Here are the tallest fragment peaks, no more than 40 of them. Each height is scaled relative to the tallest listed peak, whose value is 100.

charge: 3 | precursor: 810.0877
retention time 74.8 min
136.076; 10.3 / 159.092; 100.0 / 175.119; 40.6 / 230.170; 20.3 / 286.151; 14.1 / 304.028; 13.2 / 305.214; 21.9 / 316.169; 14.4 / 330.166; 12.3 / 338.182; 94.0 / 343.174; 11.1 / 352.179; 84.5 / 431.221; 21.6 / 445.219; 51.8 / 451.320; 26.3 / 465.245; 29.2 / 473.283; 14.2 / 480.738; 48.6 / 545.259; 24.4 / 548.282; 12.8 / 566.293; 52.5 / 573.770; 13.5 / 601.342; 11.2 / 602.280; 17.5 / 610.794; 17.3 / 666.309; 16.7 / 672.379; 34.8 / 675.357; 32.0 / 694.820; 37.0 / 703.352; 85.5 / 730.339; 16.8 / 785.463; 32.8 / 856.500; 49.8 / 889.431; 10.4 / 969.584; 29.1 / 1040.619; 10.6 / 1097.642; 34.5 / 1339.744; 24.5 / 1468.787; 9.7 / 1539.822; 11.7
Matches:
1. (tmtpro)-C(cam)THWAEGGQGALALAQAVQR, probability 99%
Chemical formula: C98[13C]7H167N31[15N]2O31S
Matched intensity: 81%
Backbone bonds with an ion: 17 of 19
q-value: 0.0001
Order taken from the database: A17-Q19
Labelled peaks: Imm-W = 159.092; y1 = 175.119; y2-17 = 286.151; whole tag = 305.214; b3-18(2+) = 343.174; b3(2+) = 352.179; b4(2+) = 445.219; b1 = 465.245; y4 = 473.283; b5(2+) = 480.738; b6(2+) = 545.259; b2-18 = 548.282; b2 = 566.293; b7(2+) = 573.770; y5 = 601.342; b8(2+) = 602.280; b9(2+) = 666.309; y6 = 672.379; a3 = 675.357; b10(2+) = 694.820; b3 = 703.352; b11(2+) = 730.339; y7 = 785.463; y8 = 856.500; b4 = 889.431; y9 = 969.584; y10 = 1040.619; y11 = 1097.642; y14 = 1339.744; y15 = 1468.787; y16 = 1539.822

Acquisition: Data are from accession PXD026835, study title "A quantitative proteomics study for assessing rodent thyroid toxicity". The biological source of the sample is Rattus norvegicus. Digestion: trypsin. MS2 spectra: HCD, acquired on Q Exactive HF.